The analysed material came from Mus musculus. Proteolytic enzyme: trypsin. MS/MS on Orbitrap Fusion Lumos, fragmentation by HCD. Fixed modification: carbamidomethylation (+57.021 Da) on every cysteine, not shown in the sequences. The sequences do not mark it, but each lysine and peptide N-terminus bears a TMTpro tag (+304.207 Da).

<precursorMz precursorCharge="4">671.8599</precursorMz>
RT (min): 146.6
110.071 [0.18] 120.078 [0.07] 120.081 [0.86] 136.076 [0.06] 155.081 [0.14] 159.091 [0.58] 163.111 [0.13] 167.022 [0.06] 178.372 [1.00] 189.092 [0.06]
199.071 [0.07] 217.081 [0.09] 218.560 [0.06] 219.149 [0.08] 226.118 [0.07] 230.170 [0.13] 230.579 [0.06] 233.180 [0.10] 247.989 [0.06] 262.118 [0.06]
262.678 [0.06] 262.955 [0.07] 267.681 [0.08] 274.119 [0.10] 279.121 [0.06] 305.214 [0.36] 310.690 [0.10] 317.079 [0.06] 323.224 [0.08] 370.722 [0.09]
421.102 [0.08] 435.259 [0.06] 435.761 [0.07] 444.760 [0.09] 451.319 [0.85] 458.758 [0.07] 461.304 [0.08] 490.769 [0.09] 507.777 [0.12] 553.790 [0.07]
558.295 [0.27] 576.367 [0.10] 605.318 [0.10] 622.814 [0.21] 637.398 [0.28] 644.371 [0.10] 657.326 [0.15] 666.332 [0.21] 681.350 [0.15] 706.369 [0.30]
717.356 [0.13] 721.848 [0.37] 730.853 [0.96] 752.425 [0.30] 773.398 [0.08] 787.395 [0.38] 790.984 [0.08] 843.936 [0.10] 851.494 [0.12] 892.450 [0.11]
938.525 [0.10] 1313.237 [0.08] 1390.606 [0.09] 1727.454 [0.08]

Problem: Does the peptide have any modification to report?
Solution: No modification to report.

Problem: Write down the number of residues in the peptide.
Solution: 18 residues.

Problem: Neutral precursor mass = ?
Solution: Using (m/z − 1.00728) × 4, the mass is 2683.410 Da.

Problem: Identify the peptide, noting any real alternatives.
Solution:
- AVTHVGMDESEIIFVDWK, 99%

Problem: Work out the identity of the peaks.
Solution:
- 451.319: y1 +K
- 637.398: y2 +W
- 752.425: y3 +D
- 851.494: y4 +V
- 576.367: b3 +AVT
- 435.259: b6^2 +HVG
- 558.295: b8^2 +MD
- 622.814: b9^2 +E
- 666.332: b10^2 +S
- 730.853: b11^2 +E
- 787.395: b12^2 +I
- 843.936: b13^2 +I
- 310.690: y2-NH3^2
- 657.326: b10-H2O^2
- 721.848: b11-H2O^2
- 199.071: internal ES-H2O
- 217.081: internal ES
- 110.071: immonium H
- 120.081: immonium F
- 159.091: immonium W
- 305.214: whole tag

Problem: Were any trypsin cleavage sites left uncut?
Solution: Count: 0.

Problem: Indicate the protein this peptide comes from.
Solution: Alpha-1-acid glycoprotein 2 (Orm2, P07361), residues 163 to 180; the same sequence is also encoded elsewhere (other genes: 2).

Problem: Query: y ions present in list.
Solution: y1, y2, y3 and y4.

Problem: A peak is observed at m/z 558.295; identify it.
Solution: m/z 558.295 corresponds to b8^2, i.e. the first 8 residues (AVTHVGMD), charge 2+.